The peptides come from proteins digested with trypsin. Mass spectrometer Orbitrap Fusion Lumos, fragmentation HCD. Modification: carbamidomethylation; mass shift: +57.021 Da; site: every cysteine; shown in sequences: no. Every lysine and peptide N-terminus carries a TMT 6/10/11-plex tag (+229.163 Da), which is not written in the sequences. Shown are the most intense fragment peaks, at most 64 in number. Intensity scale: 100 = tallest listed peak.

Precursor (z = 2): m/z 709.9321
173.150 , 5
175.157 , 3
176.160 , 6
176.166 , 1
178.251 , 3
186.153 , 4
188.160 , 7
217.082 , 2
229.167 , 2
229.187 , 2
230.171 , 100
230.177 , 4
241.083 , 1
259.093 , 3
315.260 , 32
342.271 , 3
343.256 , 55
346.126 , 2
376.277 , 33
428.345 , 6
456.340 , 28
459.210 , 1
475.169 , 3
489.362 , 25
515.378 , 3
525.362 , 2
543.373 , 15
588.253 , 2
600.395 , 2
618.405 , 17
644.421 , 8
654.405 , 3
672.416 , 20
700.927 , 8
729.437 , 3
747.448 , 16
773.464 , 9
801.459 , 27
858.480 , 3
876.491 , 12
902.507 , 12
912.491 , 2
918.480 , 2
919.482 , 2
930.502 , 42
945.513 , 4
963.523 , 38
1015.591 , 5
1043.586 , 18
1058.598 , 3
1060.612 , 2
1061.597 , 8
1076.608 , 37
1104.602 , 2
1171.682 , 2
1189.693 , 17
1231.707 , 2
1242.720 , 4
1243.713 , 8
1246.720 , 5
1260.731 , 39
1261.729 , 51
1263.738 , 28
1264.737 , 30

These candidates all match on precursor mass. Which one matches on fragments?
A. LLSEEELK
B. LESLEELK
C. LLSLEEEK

A - LLSEEELK.

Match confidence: confident
Fragment matches: int. SE = 217.082 | whole tag = 230.171 | int. EE-H2O = 241.083 | int. EE = 259.093 | a1 = 315.260 | b1 = 343.256 | int. SEE = 346.126 | y1 = 376.277 | a2 = 428.345 | b2 = 456.340 | int. LSEE = 459.210 | int. SEEE = 475.169 | y2 = 489.362 | a3 = 515.378 | b3-H2O = 525.362 | b3 = 543.373 | y3-H2O = 600.395 | y3 = 618.405 | a4 = 644.421 | b4-H2O = 654.405 | b4 = 672.416 | precursor-H2O^2 = 700.927 | y4-H2O = 729.437 | y4 = 747.448 | a5 = 773.464 | b5 = 801.459 | y5-H2O = 858.480 | y5 = 876.491 | a6 = 902.507 | b6-H2O = 912.491 | b6 = 930.502 | y6-H2O = 945.513 | y6 = 963.523 | a7 = 1015.591 | b7 = 1043.586 | y7-H2O = 1058.598 | y7 = 1076.608